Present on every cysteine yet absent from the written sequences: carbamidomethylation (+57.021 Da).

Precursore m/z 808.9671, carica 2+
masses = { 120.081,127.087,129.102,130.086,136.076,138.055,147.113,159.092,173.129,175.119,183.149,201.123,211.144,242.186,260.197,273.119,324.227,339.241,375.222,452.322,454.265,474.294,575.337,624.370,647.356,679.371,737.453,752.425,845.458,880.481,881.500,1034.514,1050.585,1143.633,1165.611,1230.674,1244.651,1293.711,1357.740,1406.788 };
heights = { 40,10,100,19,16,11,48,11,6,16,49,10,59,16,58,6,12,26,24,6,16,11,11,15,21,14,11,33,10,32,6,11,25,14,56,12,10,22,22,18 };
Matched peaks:
147.113: y(1)
260.197: y(2)
375.222: y(3)
474.294: y(4)
575.337: y(5)
880.481: y(8)
1050.585: y(10)
1165.611: y(11)
1293.711: y(12)
647.356: y(12)++
1406.788: y(13)
752.425: y(14)++
211.144: b(2)
324.227: b(3)
452.322: b(4)
624.370: b(6)
737.453: b(7)
1143.633: b(11)
1357.740: b(13)
679.371: b(13)++
129.102: y(1)-H2O
130.086: y(1)-NH3
242.186: y(2)-H2O
183.149: a(2)
173.129: int. TV-CO
201.123: int. TV
339.241: int. PLK
454.265: int. PLKD
120.081: imm(F)
Peptide: IPLKDGIASFTVDIK
Certainty: firm
Modifications: none
Theoretical neutral mass: 1615.9185 Da
Precursor mass error: +0.7 ppm
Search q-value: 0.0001
Species: Dreissena polymorpha
Neutral mass: 1615.920 Da

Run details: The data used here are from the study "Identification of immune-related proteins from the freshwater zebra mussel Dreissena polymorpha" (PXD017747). This one is from Dreissena polymorpha. Cleavage enzyme: trypsin. Data were collected on Q Exactive HF.